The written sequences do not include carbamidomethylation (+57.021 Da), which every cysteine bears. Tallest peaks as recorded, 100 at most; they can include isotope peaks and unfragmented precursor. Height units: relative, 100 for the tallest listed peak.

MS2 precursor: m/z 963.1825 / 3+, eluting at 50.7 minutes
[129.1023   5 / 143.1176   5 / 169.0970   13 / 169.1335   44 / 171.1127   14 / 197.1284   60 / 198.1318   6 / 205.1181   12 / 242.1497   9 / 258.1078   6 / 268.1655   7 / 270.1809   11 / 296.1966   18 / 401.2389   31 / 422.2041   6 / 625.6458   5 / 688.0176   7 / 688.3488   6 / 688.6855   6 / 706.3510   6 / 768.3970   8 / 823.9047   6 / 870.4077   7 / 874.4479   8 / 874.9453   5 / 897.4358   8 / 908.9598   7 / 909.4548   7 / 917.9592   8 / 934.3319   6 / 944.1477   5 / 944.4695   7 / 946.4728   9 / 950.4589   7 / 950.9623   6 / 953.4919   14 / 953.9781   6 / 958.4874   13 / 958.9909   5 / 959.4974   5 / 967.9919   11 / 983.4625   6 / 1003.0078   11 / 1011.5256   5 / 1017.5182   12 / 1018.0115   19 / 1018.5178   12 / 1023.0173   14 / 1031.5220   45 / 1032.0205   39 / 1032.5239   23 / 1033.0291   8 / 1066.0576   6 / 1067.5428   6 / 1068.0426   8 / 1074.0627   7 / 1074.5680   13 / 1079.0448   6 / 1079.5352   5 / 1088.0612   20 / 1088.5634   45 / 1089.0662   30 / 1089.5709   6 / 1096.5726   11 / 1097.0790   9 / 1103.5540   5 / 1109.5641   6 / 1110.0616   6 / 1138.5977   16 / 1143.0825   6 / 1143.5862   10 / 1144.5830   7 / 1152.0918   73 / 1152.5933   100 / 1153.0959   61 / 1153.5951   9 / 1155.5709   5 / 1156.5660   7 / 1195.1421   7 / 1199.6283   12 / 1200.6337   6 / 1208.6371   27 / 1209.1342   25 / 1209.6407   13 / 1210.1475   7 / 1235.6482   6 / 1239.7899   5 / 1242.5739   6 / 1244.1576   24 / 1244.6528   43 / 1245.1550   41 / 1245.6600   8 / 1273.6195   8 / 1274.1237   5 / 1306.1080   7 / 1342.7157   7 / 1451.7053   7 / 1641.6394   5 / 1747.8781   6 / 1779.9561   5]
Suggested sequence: VAVFTLEEHEVARHESVQLQIAPVVS
Est. probability: 90%
Calculated mass: 2886.5240 Da
Precursor error: +0.6 ppm
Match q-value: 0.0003
Protein match: Methyl-accepting chemotaxis protein IV (tap, P07018)
Location: 508-533
Observed mass: 2886.526 Da
Residues whose order the peaks leave open: V1-A2, F4-E10, V11-E15, V17-Q18, P23-V24, V25-S26
Fragment assignments: a2+ 143.1176, b2+ 171.1127, y2+ 205.1181, internal-APV 268.1655, b3+ 270.1809, internal-PVV 296.1966, y4+ 401.2389, b15++ 874.4479, b15++ iso1 874.9453, b16-H2O++ 908.9598, b16-H2O++ iso1 909.4548, b16++ 917.9592, b17-H2O++ 958.4874, b17-H2O++ iso1 958.9909, b17-H2O++ iso2 959.4974, b18-NH3++ 1023.0173, b18++ 1031.5220, b18++ iso1 1032.0205, b18++ iso2 1032.5239, b18++ iso3 1033.0291, b19++ 1088.0612, b19++ iso1 1088.5634, b19++ iso2 1089.0662, b19++ iso3 1089.5709, b20-H2O++ 1143.0825, b20-H2O++ iso1 1143.5862, b20++ 1152.0918, b20++ iso1 1152.5933, b20++ iso2 1153.0959, b20++ iso3 1153.5951, b10+ 1155.5709, b10+ iso1 1156.5660, b21-H2O++ 1199.6283, b21++ 1208.6371, b21++ iso1 1209.1342, b21++ iso2 1209.6407, b21++ iso3 1210.1475, b22-NH3++ 1235.6482, b22++ 1244.1576, b22++ iso1 1244.6528, b22++ iso2 1245.1550, b22++ iso3 1245.6600, b15+ 1747.8781

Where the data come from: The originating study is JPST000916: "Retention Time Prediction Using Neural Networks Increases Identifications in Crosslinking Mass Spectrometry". Origin (species): Escherichia coli. Conditions of this sample: material: Fanconi anaemia monoubiquitin ligase complex; extract: SCX fractionation; fraction: SCX 25 to 28. Digestion of the proteins employed trypsin. What were the spectra measured on? Q Exactive.